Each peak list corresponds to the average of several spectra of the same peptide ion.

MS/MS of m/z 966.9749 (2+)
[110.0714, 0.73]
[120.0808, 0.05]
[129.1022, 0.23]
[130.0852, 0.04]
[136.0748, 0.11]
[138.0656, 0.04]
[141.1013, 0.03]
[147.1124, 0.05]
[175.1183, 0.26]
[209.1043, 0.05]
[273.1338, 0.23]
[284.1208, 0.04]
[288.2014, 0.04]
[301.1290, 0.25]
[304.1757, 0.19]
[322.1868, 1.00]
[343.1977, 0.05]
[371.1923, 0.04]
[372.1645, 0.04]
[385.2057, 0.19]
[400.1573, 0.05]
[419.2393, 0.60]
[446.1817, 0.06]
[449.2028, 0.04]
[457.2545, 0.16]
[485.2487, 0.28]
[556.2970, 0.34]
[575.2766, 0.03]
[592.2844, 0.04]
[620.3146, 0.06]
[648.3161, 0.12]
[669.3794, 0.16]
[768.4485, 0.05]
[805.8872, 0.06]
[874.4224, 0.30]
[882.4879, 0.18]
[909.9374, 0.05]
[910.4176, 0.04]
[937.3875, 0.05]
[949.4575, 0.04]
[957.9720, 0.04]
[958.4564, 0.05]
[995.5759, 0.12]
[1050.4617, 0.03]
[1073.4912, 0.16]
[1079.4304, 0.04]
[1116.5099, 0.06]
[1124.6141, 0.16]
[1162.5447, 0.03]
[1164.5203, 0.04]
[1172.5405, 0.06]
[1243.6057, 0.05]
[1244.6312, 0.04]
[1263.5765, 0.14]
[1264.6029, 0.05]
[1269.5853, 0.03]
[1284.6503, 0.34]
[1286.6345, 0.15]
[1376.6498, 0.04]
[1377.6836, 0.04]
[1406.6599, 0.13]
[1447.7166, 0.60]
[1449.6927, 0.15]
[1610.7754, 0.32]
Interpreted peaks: b(3)+ 322.1868; imm H 110.0714; y(3)+ 419.2393; y(4)+ 556.2970; b(4)+ 485.2487; y(1)+ 175.1183; internal HY 301.1290; internal HY-CO 273.1338; b(3)-H2O+ 304.1757; y(5)+ 669.3794; a(4)+ 457.2545; b(5)+ 648.3161; imm Y 136.0748; a(5)+ 620.3146; y(6)+ 768.4485; imm F 120.0808; b(7)+ 937.3875; internal AH 209.1043; parent-NH3++ 958.4564; parent-H2O++ 957.9720; internal AHY 372.1645; y(14)++ 910.4176; b(8)+ 1050.4617
Top candidate: LAHYYC[Carbamidomethyl]EIN[Deamidated]VLHPFR
Reliability: 0.95
Theoretical neutral mass: 1931.9352 Da; Source protein: Probable protein adenylyltransferase Fic (fic, P20605); Taxon: Escherichia coli

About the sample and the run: The sample originates from Escherichia coli. Fragmentation was carried out by HCD.